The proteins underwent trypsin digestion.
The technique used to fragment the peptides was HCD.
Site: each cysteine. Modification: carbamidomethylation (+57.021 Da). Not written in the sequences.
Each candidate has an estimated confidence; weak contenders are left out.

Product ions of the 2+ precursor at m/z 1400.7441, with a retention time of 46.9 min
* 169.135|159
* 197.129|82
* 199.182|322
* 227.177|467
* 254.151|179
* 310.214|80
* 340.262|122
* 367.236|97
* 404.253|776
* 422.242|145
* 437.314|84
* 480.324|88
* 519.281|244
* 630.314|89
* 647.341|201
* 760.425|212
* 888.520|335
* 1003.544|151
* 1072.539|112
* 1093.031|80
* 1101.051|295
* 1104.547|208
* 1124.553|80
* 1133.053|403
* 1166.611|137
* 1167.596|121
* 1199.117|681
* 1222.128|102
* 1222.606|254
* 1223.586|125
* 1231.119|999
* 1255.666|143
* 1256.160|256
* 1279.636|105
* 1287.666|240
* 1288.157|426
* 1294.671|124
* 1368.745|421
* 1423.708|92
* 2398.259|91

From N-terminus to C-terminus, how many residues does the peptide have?
Residue count: 26.

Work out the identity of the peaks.
404.253 [y4], 519.281 [y5 +D], 647.341 [y6 +Q], 760.425 [y7 +L], 888.520 [y8 +K], 1003.544 [y9 +D], 1166.611 [y10 +Y], 1294.671 [y11 +Q], 1423.708 [y12 +E], 1104.547 [y20²⁺], 1133.053 [y21²⁺ +G], 1231.119 [y23²⁺ +PV], 1287.666 [y24²⁺ +L], 227.177 [b2 +LI], 340.262 [b3 +L], 437.314 [b4 +P], 1199.117 [b22²⁺], 630.314 [y6-NH3], 1072.539 [y20-CH4SO²⁺], 1101.051 [y21-CH4SO²⁺], 1222.606 [y23-NH3²⁺], 199.182 [a2], 1368.745 [precursor-CH4SO²⁺], 169.135 [int(PV-CO)], 197.129 [int(PV)], 254.151 [int(PVG)], 310.214 [int(LPV)], 367.236 [int(LPVG)], 422.242 [int(PVGPA)], 1288.157 [y24²⁺ isotope]

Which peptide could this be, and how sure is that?
#1 LILPVGPAGGNQM[+15.9949]LEQYDKLQDGSIK, high

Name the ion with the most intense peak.
The m/z 1231.119 peak is y23²⁺, meaning the last 23 residues (PVGPAGGNQMLEQYDKLQDGSIK), charge 2+.

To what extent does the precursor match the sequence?
The expected m/z is 1400.7311, making the error +9.3 ppm.

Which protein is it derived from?
Protein-L-isoaspartate(D-aspartate) O-methyltransferase (PCMT1, P22061), residues 179 to 204.